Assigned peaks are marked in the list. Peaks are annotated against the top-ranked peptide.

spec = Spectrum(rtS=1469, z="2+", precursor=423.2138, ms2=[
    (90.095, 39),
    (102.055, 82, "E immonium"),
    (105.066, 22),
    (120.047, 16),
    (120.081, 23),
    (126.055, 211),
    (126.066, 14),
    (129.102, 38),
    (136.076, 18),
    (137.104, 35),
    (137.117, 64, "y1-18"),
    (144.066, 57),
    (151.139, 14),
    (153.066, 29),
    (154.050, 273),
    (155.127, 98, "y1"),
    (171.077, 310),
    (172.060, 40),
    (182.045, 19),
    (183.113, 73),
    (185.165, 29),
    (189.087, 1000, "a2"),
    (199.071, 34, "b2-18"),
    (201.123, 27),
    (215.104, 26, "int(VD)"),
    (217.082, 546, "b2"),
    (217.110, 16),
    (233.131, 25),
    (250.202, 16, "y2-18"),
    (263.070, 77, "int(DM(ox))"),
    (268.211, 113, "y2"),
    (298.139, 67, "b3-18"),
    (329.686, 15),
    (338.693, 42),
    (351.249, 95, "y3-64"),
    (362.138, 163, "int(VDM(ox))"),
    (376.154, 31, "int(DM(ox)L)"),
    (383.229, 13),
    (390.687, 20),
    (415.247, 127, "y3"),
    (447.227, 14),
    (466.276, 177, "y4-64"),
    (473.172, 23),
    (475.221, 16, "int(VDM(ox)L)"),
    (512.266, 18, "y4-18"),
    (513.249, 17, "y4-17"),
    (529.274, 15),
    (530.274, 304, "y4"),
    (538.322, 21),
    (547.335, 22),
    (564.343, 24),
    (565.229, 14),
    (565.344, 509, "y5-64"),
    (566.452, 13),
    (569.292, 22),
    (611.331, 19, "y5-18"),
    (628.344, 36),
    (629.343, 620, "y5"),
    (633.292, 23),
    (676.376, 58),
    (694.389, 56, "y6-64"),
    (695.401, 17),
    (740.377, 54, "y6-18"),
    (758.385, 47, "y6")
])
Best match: SEVDM(ox)LK(+8), probability 0.99
Modified residues: oxidation on M5 and a heavy SILAC label on K7
Chemical formula: C28[13C]6H60N6[15N]2O14S
Error: +4.6 ppm
Observed mass: 844.413 Da

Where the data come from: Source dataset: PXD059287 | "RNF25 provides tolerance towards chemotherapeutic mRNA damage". The sample originates from Homo sapiens. Sample conditions: strain: HAP1; material: cells; dose: 5 µM; time: 4 hours; extract: diGly (ubiquitin remnant) peptide enrichment. Peptides were generated by digestion with trypsin. Fragmentation by HCD; spectra measured on Q Exactive Plus.